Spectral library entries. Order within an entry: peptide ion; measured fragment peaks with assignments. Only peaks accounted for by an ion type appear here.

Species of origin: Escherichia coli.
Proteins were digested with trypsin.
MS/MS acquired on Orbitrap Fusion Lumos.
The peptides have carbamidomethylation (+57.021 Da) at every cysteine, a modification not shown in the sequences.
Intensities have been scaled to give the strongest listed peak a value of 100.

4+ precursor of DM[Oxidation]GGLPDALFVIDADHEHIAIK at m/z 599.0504
m_z = 185.165, I = 16, id = int(VI-CO)
m_z = 213.160, I = 12, id = int(VI)
m_z = 219.149, I = 47, id = int(FV-CO)
m_z = 247.144, I = 32, id = int(FV)
m_z = 260.197, I = 26, id = y2
m_z = 263.070, I = 19, id = b2
m_z = 284.124, I = 19, id = int(PDA)
m_z = 331.234, I = 24, id = y3
m_z = 377.113, I = 23, id = b4
m_z = 426.199, I = 12, id = b5-CH4SO
m_z = 462.202, I = 21, id = a5
m_z = 490.197, I = 61, id = b5
m_z = 517.276, I = 22, id = y9^2
m_z = 574.788, I = 44, id = y10^2
m_z = 631.330, I = 100, id = y11^2
m_z = 680.864, I = 71, id = y12^2
m_z = 702.277, I = 33, id = b7
m_z = 710.419, I = 14, id = y6
m_z = 745.318, I = 20, id = a8
m_z = 754.399, I = 68, id = y13^2
m_z = 754.901, I = 81, id = y13^2+i
m_z = 773.314, I = 82, id = b8
m_z = 886.398, I = 33, id = b9
m_z = 952.497, I = 15, id = y17^2
m_z = 1148.569, I = 32, id = y10
Match confidence: 99%

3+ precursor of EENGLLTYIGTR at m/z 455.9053
m_z = 136.076, I = 69, id = imm Y
m_z = 143.118, I = 10, id = int(GL-CO)
m_z = 158.092, I = 9, id = y1-NH3
m_z = 171.113, I = 5, id = int(GL)
m_z = 172.072, I = 8, id = int(NG)
m_z = 175.119, I = 28, id = y1
m_z = 197.129, I = 21, id = int(LT-H2O)
m_z = 215.139, I = 8, id = int(LT)
m_z = 241.082, I = 11, id = b2-H2O
m_z = 276.167, I = 6, id = y2
m_z = 285.155, I = 14, id = int(NGL)
m_z = 316.162, I = 9, id = y3-NH3
m_z = 333.188, I = 100, id = y3
m_z = 355.126, I = 9, id = b3-H2O
m_z = 403.231, I = 5, id = y7-H2O^2
m_z = 412.146, I = 35, id = b4-H2O
m_z = 430.157, I = 8, id = b4
m_z = 446.273, I = 83, id = y4
m_z = 515.246, I = 10, id = a5
m_z = 525.231, I = 23, id = b5-H2O
m_z = 526.213, I = 6, id = b5-NH3
m_z = 543.242, I = 8, id = b5
m_z = 609.336, I = 50, id = y5
m_z = 710.383, I = 33, id = y6
m_z = 805.456, I = 10, id = y7-H2O
m_z = 823.467, I = 5, id = y7
Match confidence: 99%